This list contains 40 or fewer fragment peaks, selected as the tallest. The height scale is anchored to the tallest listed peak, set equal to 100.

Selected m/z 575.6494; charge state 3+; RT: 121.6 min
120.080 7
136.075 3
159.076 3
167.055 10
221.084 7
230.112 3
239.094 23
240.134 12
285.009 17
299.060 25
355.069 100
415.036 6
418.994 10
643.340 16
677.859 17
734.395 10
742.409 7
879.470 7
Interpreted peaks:
* 643.340 = y5
* 742.409 = y6 +V
* 879.470 = y7 +H
* 677.859 = y11++
* 734.395 = y12++ +I
* 159.076 = b2 +AS
* 240.134 = b3-H2O
* 120.080 = Imm-F
Proposed peptides:
1. ASVITQVFHVPLEER: 0.90
Molecular formula: C78H125N21O23; Cleavages seen: 6 of 14; Precursor neutral mass: 1723.926 Da; Residues whose order the peaks leave open: A1-S2, T5-F8, P11-R15

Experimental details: This sample is of Homo sapiens origin. Sample conditions: strain: MiaPaCa-2; material: cell lysate immunoprecipitate; treatment: control (complete DMEM); time: 24 h; extract: anti-GFP immunoprecipitation (GFP-Trap). Digestion was done with trypsin. Data were collected with HCD fragmentation on Q Exactive Plus.